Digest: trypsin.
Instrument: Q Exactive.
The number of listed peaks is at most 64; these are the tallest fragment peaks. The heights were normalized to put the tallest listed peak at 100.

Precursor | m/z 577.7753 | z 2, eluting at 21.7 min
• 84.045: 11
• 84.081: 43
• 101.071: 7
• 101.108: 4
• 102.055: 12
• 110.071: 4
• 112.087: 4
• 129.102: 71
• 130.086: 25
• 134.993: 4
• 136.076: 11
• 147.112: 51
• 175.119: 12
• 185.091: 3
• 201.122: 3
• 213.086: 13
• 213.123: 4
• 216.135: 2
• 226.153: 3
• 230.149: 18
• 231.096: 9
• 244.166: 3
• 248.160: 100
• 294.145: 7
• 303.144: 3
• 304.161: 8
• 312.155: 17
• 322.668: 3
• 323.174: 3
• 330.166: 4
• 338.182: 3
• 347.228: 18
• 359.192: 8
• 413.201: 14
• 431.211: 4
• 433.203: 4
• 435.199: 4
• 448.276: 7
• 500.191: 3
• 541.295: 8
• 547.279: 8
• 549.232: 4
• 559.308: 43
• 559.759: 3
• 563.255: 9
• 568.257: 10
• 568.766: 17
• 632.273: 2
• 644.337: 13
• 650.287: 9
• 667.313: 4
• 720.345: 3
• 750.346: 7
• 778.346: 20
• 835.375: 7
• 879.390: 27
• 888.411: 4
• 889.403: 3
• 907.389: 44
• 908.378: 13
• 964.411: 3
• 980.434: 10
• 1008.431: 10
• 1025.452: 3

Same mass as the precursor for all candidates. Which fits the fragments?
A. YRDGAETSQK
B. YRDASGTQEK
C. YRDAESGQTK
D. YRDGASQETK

Option D: YRDGASQETK.

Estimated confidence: 99%
Assigned peaks:
m/z 248.160: y2
m/z 129.102: y1-H2O
m/z 147.112: y1
m/z 907.389: b8
m/z 84.081: immonium K-NH3
m/z 879.390: a8
m/z 130.086: y1-NH3
m/z 778.346: b7
m/z 230.149: y2-H2O
m/z 568.766: parent-H2O²⁺
m/z 213.086: int ET-H2O
m/z 102.055: immonium E
m/z 136.076: immonium Y
m/z 84.045: immonium E-H2O
m/z 1008.431: b9
m/z 980.434: a9
m/z 231.096: int ET
m/z 650.287: b6
m/z 563.255: b5
m/z 359.192: y3-H2O
m/z 750.346: a7
m/z 101.071: immonium Q
m/z 835.375: y8
m/z 112.087: immonium R-NH3
m/z 101.108: immonium K
m/z 435.199: b3
m/z 303.144: b2-NH3
m/z 720.345: y7
m/z 632.273: b6-H2O